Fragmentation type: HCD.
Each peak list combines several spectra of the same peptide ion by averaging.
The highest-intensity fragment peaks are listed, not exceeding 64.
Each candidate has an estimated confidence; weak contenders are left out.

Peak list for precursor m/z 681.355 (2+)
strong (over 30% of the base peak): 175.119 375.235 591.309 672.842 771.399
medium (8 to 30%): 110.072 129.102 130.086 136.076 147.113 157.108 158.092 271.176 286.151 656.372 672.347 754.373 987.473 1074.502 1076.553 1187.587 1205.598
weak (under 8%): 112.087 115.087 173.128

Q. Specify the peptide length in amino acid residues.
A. It has 12 residues.

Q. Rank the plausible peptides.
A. RESLGLDSESIR
Est. probability: 0.99
Also possible: n/a

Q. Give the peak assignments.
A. 591.309 [y5], 175.119 [y1], 771.399 [b7], 672.842 [parent-NH3²⁺], 375.235 [y3], 987.473 [b9], 157.108 [y1-H2O], 1076.553 [y10], 1074.502 [b10], 1187.587 [b11], 1205.598 [y11], 672.347 [parent-H2O²⁺], 158.092 [y1-NH3], 754.373 [b7-NH3], 271.176 [y2-NH3], 286.151 [b2], 656.372 [b6], 112.087 [immonium R-NH3]

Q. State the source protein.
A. Dipeptidyl carboxypeptidase (dcp, P24171), residues 123 to 134.

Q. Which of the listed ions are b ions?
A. b2, b6, b7, b9, b10 and b11.

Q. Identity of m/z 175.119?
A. At m/z 175.119: y1, corresponding to the last residue (R), charge 1+.

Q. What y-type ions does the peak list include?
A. y1, y3, y5, y10 and y11.